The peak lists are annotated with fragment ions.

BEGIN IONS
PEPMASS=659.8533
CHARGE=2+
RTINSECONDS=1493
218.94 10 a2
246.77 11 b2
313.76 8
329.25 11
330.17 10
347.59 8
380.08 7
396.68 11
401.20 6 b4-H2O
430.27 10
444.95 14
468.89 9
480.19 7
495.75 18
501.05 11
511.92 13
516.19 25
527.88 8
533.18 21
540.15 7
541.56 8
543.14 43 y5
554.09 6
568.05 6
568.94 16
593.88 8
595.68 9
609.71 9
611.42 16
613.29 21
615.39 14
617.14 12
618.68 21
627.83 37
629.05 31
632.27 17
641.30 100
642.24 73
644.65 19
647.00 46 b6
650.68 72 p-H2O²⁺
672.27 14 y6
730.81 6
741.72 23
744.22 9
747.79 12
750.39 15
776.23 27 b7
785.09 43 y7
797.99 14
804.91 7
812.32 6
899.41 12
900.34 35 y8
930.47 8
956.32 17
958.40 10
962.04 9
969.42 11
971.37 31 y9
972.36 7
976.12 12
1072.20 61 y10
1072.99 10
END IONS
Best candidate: M(+15.99)VTADLEPVTVK (confidence 99%)
PTMs: oxidation on M1; Formula: C57H99N13O20S; Calculated mass: 1317.6850 Da; Cleavages seen: 6 of 11; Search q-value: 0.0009; Protein match: Phosphinothricin acetyltransferase (C8U37_11944, A0A2T5IDV4); Organism: Trichococcus patagoniensis; Order not fixed by the main ion series: M1-V2, P8-K12

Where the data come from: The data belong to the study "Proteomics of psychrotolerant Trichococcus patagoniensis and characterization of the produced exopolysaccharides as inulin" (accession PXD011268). Derived from Trichococcus patagoniensis. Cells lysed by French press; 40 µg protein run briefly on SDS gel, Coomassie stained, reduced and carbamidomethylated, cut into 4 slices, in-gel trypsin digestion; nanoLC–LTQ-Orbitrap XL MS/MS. Sample conditions: strain: DSM 18806T; material: cells; treatment: growth at 30 °C; extract: French press lysate, in-gel tryptic digest; fraction: gel slice d. Protein cleavage by trypsin. Acquired with CID fragmentation. MS2 resolution: low (0.5 m/z tolerance).